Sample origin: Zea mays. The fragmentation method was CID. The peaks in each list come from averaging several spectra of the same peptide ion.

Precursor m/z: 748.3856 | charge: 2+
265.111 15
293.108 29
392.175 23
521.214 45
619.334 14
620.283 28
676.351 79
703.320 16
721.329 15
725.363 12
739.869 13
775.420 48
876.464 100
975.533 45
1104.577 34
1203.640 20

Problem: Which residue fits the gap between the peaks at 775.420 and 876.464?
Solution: The step is 101.044; threonine (T) has residue mass 101.048 and matches it.

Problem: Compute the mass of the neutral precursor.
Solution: It comes to 1494.757 Da, via (m/z − 1.00728) × 2.

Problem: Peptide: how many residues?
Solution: It contains 14 residues.

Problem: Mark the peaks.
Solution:
y6	619.334
y7	676.351
y8	775.420
y9	876.464
y10	975.533
y11	1104.577
y12	1203.640
b2	293.108
b3	392.175
b4	521.214
b5	620.283
b6	721.329
b6-H2O	703.320
a2	265.111

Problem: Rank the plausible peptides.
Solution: YEVEVTVGSASNLK
Posterior probability: 99%

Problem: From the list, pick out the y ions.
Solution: y6, y7, y8, y9, y10, y11 and y12.

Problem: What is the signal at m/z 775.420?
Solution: m/z: 775.420 | Ion: y8 | Description: the last 8 residues (VGSASNLK), charge 1+